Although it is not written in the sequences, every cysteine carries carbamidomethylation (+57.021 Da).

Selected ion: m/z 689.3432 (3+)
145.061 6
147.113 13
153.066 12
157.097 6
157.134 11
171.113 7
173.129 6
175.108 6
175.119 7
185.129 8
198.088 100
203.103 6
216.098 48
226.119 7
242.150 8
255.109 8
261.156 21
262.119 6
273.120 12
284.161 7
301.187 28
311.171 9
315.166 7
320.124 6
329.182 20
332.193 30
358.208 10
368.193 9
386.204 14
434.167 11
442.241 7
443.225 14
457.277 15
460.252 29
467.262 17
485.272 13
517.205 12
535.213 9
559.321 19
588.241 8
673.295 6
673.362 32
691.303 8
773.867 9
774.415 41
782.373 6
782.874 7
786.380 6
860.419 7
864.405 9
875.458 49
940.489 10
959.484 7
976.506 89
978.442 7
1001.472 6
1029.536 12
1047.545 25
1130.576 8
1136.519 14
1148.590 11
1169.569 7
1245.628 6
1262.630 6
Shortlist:
#1 GSALGVN(deam)GFNTATTTNVQANK [fairly confident]
Modified residues: deamidation on N7
Monoisotopic mass: 2065.0076 Da
Mass error: +0.1 ppm
Cleavages seen: 17 of 20
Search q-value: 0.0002
Source protein: Porin (H16_A3402, Q0K6A1)
Measured neutral mass: 2065.008 Da
Order taken from the database: G1-S2, N7-F9
Labelled peaks:
145.061 6 b2
147.113 13 y1
153.066 12 ?
157.097 6 GV internal
157.134 11 AL-CO internal
171.113 7 LG internal
173.129 6 ?
175.108 6 TT-CO internal
175.119 7 ?
185.129 8 AL internal
198.088 100 b3-H2O
203.103 6 TT internal
216.098 48 b3
226.119 7 ?
242.150 8 ALG internal
255.109 8 ?
261.156 21 y2
262.119 6 FN internal
273.120 12 ?
284.161 7 ?
301.187 28 a4
311.171 9 b4-H2O
315.166 7 y3-NH3
320.124 6 N(deam)GF internal
329.182 20 b4
332.193 30 y3
358.208 10 a5
368.193 9 b5-H2O
386.204 14 b5
434.167 11 N(deam)GFN internal
442.241 7 y4-H2O
443.225 14 y4-NH3
457.277 15 a6
460.252 29 y4
467.262 17 b6-H2O
485.272 13 b6
517.205 12 ?
535.213 9 ?
559.321 19 y5
588.241 8 ?
673.295 6 ?
673.362 32 y6
691.303 8 ?
773.867 9 ?
774.415 41 y7
782.373 6 y15-H2O 2+
782.874 7 y15-H2O 2+ 13C
786.380 6 b9-H2O
860.419 7 y17-H2O 2+
864.405 9 ?
875.458 49 y8
940.489 10 ?
959.484 7 y9-NH3
976.506 89 y9
978.442 7 ?
1001.472 6 b11-H2O
1029.536 12 y10-H2O
1047.545 25 y10
1130.576 8 y11-H2O
1136.519 14 ?
1148.590 11 y11
1169.569 7 ?
1245.628 6 ?
1262.630 6 y12

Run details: Biological source: Cupriavidus necator H16. Conditions of this sample: strain: H16 (DSM 428); genome: GCA_000009285.2; material: whole cells; setting: chemostat steady state; medium: minimal medium, ammonium limitation (fructose carbon source); dilution rate: 0.25 per hour. Enzymatic digestion was performed using trypsin. Instrument: Q Exactive HF (fragmentation by HCD).